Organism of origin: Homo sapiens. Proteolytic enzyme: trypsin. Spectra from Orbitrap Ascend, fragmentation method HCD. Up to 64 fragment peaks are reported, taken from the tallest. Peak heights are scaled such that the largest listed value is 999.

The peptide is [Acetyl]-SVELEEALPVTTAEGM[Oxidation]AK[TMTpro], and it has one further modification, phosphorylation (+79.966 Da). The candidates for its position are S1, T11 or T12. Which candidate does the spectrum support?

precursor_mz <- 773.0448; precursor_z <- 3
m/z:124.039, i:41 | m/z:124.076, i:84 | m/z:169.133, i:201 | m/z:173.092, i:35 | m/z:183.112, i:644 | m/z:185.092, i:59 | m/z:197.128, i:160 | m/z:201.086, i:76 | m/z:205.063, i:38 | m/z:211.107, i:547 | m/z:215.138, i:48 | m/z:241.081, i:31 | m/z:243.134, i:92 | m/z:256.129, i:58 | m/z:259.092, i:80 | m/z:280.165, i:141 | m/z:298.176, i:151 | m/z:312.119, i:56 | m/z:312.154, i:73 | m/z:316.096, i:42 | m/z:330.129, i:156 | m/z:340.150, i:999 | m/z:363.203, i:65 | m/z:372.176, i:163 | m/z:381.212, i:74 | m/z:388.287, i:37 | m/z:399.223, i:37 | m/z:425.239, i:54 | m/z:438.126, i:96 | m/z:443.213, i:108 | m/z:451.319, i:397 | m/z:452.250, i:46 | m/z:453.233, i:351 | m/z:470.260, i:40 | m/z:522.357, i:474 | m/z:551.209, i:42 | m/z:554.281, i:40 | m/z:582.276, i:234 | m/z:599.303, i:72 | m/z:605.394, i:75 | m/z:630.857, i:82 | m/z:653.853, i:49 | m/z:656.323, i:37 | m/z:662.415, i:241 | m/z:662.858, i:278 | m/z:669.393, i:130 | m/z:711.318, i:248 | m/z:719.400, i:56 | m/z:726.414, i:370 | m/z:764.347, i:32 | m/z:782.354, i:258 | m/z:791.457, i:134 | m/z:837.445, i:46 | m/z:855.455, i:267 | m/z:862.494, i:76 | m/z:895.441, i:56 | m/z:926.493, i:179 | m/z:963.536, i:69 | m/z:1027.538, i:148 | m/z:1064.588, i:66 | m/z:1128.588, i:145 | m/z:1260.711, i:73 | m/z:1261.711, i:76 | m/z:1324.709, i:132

The modification resides on S1; written in full, [Acetyl]-S[Phospho]VELEEALPVTTAEGM[Oxidation]AK[TMTpro]. Fits S1, not T11: y10++ at 662.858, y8 at 1128.588 and y10 at 1324.709. With the modification on S1 there is a fit to y10++ at 662.858, y7 at 1027.538 and y8 at 1128.588; with it on T12 there is not.

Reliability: 99%
Marked peaks: b3-H3PO4 (340.150) | b2-H3PO4 (211.107) | y2 (522.357) | y1 (451.319) | y4 (726.414) | b4-H3PO4 (453.233) | y10++ (662.858) | y5 (855.455) | b7-H3PO4 (782.354) | b6-H3PO4 (711.318) | y4-CH4SO (662.415) | b5-H3PO4 (582.276) | int. PV-CO (169.133) | y6 (926.493) | int. ELE (372.176) | int. PV (197.128) | int. EEA (330.129) | int. PVT (298.176) | y7 (1027.538) | y8 (1128.588) | int. PVT-H2O (280.165) | y5-CH4SO (791.457) | y10 (1324.709) | y3 (669.393) | int. LEEA (443.213) | b3 (438.126) | int. EL (243.134) | y10-CH4SO++ (630.857) | int. EE (259.092) | y10-CH4SO iso1 (1261.711) | y6-CH4SO (862.494) | int. EA (201.086) | y3-CH4SO (605.394) | y10-CH4SO (1260.711) | int. PVTTAE (599.303) | y7-CH4SO (963.536) | y8-CH4SO (1064.588) | y11++ (719.400) | b8-H3PO4 (895.441) | int. EEA-H2O (312.119) | y10-H2O++ (653.853) | int. EL-CO (215.138) | y5-H2O (837.445) | b4 (551.209) | int. PVTTA (470.260) | int. GM[Oxidation] (205.063) | int. PVTT (399.223) | int. TA (173.092) | int. EE-H2O (241.081)